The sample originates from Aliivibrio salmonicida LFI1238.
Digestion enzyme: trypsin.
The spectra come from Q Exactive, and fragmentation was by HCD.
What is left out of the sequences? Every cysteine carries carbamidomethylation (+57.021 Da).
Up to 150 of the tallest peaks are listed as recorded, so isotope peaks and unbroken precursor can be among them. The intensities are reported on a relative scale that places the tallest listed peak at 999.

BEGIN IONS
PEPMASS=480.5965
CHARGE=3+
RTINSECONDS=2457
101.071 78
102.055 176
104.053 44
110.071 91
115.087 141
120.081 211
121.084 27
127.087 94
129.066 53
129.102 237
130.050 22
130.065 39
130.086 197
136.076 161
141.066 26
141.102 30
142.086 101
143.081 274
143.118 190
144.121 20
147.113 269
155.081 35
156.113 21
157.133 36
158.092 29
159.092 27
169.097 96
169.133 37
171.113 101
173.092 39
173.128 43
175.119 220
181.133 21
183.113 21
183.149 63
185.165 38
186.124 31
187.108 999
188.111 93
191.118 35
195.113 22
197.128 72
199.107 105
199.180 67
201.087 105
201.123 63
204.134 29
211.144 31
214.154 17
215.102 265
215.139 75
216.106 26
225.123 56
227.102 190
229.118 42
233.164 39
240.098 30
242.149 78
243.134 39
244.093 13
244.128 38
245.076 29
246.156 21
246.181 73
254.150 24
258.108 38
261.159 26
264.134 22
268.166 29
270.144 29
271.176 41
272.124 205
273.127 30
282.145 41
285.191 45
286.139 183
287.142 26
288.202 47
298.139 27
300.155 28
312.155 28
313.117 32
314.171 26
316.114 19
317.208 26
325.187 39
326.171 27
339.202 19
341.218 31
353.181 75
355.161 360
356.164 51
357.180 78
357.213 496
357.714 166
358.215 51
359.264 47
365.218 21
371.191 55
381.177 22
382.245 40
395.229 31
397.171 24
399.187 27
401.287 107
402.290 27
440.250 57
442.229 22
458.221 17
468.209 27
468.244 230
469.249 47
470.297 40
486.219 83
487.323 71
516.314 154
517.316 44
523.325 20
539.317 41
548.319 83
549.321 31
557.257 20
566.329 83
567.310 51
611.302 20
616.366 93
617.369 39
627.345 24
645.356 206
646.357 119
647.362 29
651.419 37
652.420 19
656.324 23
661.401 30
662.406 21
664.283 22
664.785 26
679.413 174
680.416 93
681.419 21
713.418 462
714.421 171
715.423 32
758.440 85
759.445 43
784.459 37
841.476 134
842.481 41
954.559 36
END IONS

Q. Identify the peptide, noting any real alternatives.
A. DVAAELGAPEQLVK, high

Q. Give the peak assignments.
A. y1 at 147.113; y2 at 246.181; y3 at 359.264; y4 at 487.323; y5 at 616.366; y6 at 713.418; y6++ at 357.213; y7 at 784.459; y8 at 841.476; y9 at 954.559; b2 at 215.102; b3 at 286.139; b4 at 357.180; b5 at 486.219; b7 at 656.324; y1-H2O at 129.102; y1-NH3 at 130.086; y4-NH3 at 470.297; b5-H2O at 468.209; a2 at 187.108; a5 at 458.221; int VAA at 242.149; int AAE at 272.124; int ELG-H2O at 282.145; int APE at 298.139; int ELG at 300.155; int AEL at 314.171; int LGAP at 339.202; int QLV at 341.218; int EQL-H2O at 353.181; int PEQ at 355.161; int EQL at 371.191; int PEQL at 468.244; int PEQLV at 567.310; immonium Q at 101.071; immonium E at 102.055; a2 M+1 at 188.111; b2 M+1 at 216.106; int AAE M+1 at 273.127; b3 M+1 at 287.142; int PEQ M+1 at 356.164; y6++ M+1 at 357.714; y6++ M+2 at 358.215; int PEQL M+1 at 469.249; y5 M+1 at 617.369; y6 M+1 at 714.421; y6 M+2 at 715.423; y8 M+1 at 842.481
Apparently also in the isolation window: KGVPPSLIEDILR (3+), giving y1 at 175.119; b2 at 186.124; b3 at 285.191; y2 at 288.202; b4 at 382.245; y3 at 401.287; y4 at 516.314; b6 at 566.329; y5 at 645.356; b7 at 679.413; y6 at 758.440